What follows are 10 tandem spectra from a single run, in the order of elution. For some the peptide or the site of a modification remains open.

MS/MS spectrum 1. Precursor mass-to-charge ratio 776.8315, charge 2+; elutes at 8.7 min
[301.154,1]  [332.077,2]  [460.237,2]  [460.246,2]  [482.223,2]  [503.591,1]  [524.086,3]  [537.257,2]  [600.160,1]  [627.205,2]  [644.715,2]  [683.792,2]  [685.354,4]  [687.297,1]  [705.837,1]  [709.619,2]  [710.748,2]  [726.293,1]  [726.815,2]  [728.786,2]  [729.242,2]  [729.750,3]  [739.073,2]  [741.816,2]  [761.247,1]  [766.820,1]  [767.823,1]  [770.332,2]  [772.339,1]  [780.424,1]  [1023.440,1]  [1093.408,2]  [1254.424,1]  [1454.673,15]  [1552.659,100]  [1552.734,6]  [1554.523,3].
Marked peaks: 460.237 -> y4; 685.354 -> y6; 683.792 -> y12(2+); 687.297 -> b7; 1093.408 -> b10; 770.332 -> b8-H3PO4; 767.823 -> precursor-H2O(2+)
Sequences that fit:
#1 ADGKEEGT(ph)PQPESK | 0.90
Monoisotopic mass: 1551.6454 Da
Error: +2.0 ppm
Organism: Homo sapiens

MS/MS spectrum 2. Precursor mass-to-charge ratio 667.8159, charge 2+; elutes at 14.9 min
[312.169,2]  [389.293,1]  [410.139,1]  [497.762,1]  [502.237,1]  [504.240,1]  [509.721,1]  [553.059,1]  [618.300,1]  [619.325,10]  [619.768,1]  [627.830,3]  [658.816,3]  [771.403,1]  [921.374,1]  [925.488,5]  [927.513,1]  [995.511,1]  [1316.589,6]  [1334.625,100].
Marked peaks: 771.403 -> y8; 925.488 -> y10; 410.139 -> b3; 497.762 -> y11-H3PO4(2+); 312.169 -> b3-H3PO4; 658.816 -> precursor-H2O(2+); 1334.625 -> precursor
Sequences that fit:
#1 KNS(ph)PGNGSALGPR | 0.90
Monoisotopic mass: 1333.6140 Da
Error: +2.4 ppm
Organism: Homo sapiens

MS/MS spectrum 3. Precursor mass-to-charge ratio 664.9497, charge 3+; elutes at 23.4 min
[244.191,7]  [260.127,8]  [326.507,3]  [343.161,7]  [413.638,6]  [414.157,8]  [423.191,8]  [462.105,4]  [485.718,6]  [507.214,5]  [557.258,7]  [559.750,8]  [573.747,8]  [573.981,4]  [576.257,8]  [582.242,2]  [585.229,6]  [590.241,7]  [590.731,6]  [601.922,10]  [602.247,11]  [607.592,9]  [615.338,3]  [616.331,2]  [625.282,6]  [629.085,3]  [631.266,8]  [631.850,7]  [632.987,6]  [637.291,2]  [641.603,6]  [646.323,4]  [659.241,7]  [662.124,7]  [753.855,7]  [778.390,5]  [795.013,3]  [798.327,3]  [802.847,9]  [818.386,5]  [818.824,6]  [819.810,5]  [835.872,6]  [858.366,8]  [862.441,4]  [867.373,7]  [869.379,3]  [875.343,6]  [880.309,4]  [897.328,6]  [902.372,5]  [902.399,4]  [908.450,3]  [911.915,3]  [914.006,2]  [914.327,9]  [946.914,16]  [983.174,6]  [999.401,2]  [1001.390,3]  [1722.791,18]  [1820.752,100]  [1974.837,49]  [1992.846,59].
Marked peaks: 615.338 -> y5; 778.390 -> y6; 802.847 -> y13(2+); 867.373 -> y14(2+); 1820.752 -> y15; 607.592 -> y15(3+); 260.127 -> b3; 646.323 -> b6; 875.343 -> b15(2+); 625.282 -> y11-H3PO4(2+); 753.855 -> y13-H3PO4(2+); 818.386 -> y14-H3PO4(2+); 858.366 -> y14-H2O(2+); 1722.791 -> y15-H3PO4; 423.191 -> b8-NH3(2+); 902.372 -> b9-NH3; 1992.846 -> precursor
Sequences that fit:
#1 TASETRSEGS(ph)EYEEIPK | 0.65
#2 TASETRS(ph)EGSEYEEIPK | 0.20
Organism: Homo sapiens

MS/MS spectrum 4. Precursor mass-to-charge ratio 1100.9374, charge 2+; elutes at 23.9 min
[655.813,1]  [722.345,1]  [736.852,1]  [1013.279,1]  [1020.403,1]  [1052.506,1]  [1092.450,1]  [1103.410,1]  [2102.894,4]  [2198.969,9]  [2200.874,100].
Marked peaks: 722.345 -> y6; 1092.450 -> y10-H3PO4; 2200.874 -> precursor
Sequences that fit:
#1 LSSSDRYSDAS(ph)DDSFSEPR | 0.20
#2 LSSSDRYS(ph)DASDDSFSEPR | 0.10
#3 LSSSDRY(ph)SDASDDSFSEPR | 0.05
#4 LSSS(ph)DRYSDASDDSFSEPR | 0.05

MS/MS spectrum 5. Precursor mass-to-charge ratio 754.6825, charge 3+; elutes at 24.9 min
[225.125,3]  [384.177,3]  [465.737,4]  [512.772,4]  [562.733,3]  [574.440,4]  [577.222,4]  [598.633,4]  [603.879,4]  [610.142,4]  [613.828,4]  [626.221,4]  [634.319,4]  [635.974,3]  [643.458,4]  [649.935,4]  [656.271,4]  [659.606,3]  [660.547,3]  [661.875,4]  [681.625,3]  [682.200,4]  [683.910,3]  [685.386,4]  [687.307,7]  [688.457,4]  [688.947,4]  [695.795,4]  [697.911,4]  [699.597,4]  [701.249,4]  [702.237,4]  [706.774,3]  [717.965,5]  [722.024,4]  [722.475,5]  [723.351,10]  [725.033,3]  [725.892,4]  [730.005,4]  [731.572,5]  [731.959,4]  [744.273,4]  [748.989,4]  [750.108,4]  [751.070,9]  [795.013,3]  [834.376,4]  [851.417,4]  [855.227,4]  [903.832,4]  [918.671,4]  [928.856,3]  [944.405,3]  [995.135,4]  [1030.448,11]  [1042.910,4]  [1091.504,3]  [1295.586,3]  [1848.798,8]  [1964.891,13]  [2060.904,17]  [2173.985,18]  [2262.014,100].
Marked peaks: 1848.798 -> y16; 1030.448 -> b18(2+); 577.222 -> y10-H2O(2+); 722.024 -> precursor-H3PO4(3+); 2262.014 -> precursor
Sequences that fit:
#1 TALQPLKHSDS(ph)KEDDGQEIA | 0.30
#2 TALQPLKHS(ph)DSKEDDGQEIA | 0.25

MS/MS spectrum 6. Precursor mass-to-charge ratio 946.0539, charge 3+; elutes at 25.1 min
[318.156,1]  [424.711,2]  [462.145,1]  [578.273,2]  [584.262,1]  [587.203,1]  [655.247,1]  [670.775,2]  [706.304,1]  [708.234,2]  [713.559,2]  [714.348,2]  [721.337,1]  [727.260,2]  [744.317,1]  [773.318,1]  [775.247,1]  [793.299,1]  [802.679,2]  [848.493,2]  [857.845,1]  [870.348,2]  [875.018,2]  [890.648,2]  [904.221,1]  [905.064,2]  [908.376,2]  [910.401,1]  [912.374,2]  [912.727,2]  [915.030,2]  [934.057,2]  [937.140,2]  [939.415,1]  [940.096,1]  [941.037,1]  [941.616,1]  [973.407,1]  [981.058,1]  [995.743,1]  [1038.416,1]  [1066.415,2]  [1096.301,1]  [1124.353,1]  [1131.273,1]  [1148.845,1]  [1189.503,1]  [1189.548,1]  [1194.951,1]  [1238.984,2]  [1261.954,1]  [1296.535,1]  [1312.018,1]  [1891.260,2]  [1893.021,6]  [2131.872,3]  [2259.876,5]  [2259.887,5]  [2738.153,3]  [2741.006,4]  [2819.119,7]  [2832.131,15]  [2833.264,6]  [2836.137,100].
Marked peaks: 714.348 -> y6; 857.845 -> y15(2+); 2259.876 -> y20; 1312.018 -> y23(2+); 875.018 -> y23(3+); 706.304 -> b6; 1194.951 -> b21(2+); 1189.503 -> y22-H3PO4(2+); 1296.535 -> b24-H3PO4(2+); 2836.137 -> precursor
Sequences that fit:
#1 VNFSEEGETEEDDQDSSHSS(ph)VTTVK | 0.40
#2 VNFSEEGETEEDDQDSSHSSVT(ph)TVK | 0.15
#3 VNFSEEGETEEDDQDSSHSSVTT(ph)VK | 0.15
#4 VNFSEEGETEEDDQDSSHS(ph)SVTTVK | 0.05

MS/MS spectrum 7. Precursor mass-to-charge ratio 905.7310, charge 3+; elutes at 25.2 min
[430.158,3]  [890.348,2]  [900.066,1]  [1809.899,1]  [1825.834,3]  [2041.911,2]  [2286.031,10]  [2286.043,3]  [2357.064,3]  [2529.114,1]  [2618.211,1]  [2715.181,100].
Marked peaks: 1825.834 -> y17; 2041.911 -> y19; 2286.031 -> y21; 2357.064 -> y22; 2529.114 -> y24; 430.158 -> b5; 890.348 -> b9; 2715.181 -> precursor
Sequences that fit:
#1 GEGDAPFSEPGTTSTQRPSS(ph)PETATK | 0.35
#2 GEGDAPFSEPGTTSTQRPS(ph)SPETATK | 0.05

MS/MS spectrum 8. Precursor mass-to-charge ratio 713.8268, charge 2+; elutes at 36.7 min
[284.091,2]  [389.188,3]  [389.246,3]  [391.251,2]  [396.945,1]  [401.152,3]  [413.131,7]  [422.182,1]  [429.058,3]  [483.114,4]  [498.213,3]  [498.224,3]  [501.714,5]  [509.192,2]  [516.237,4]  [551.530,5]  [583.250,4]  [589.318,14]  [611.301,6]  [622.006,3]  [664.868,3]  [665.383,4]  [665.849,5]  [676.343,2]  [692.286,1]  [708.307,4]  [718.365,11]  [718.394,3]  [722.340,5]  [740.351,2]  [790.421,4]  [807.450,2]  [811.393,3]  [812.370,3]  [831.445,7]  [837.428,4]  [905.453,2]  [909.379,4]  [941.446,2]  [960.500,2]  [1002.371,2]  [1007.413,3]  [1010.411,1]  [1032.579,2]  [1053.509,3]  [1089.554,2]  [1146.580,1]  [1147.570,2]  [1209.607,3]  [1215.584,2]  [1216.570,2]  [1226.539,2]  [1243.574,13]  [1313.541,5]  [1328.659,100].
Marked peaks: 389.246 -> y3; 589.318 -> y5; 718.365 -> y6; 831.445 -> y7; 960.500 -> y8; 1313.541 -> y11; 1215.584 -> y11-H3PO4; 498.224 -> b5-H3PO4; 611.301 -> b6-H3PO4; 740.351 -> b7-H3PO4; 811.393 -> b8-H3PO4; 1053.509 -> b10-H3PO4; 483.114 -> int S(ph)DAE
Sequences that fit:
#1 IS(ph)DAELEAELEK | 0.99
Monoisotopic mass: 1425.6276 Da
Error: +8.0 ppm
Organism: Homo sapiens

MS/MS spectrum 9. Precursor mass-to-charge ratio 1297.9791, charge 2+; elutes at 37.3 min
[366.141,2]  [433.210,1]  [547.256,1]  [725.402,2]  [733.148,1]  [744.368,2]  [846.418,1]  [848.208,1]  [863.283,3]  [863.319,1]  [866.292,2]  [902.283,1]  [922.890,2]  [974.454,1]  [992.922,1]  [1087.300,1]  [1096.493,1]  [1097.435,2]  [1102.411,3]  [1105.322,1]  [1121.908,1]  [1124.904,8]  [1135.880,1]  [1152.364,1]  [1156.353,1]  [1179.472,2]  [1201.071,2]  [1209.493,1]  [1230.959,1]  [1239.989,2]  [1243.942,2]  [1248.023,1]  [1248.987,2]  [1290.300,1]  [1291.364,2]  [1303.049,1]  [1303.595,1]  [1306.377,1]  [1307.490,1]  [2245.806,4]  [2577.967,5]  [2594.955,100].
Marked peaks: 433.210 -> y3; 547.256 -> y4; 974.454 -> y9; 733.148 -> b6; 1105.322 -> b10; 1306.377 -> b12; 922.890 -> y17-H2O(2+); 863.283 -> b8-H3PO4; 1087.300 -> b10-H2O; 1248.987 -> precursor-H3PO4(2+); 2594.955 -> precursor
Sequences that fit:
#1 S(ph)AS(ph)PDDDLGSSNWEAADLGNEER | 0.75
#2 SAS(ph)PDDDLGS(ph)SNWEAADLGNEER | 0.05
Organism: Homo sapiens

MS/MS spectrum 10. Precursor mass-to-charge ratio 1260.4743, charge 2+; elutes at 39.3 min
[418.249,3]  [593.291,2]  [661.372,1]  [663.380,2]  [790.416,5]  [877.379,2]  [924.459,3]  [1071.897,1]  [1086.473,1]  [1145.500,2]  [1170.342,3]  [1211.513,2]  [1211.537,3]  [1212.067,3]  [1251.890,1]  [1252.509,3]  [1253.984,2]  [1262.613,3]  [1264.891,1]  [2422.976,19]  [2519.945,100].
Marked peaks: 661.372 -> y5; 790.416 -> y6; 1145.500 -> y9-H2O; 2519.945 -> precursor
Sequences that fit:
#1 TAAGEY(ph)DSVSES(ph)EDEEMLEIR | 0.10
#2 TAAGEY(ph)DSVS(ph)ESEDEEMLEIR | 0.10
#3 TAAGEYDS(ph)VSES(ph)EDEEMLEIR | 0.10
#4 TAAGEYDSVS(ph)ES(ph)EDEEMLEIR | 0.05

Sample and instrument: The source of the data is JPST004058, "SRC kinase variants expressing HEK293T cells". Sample organism: Homo sapiens. Cleaved with trypsin.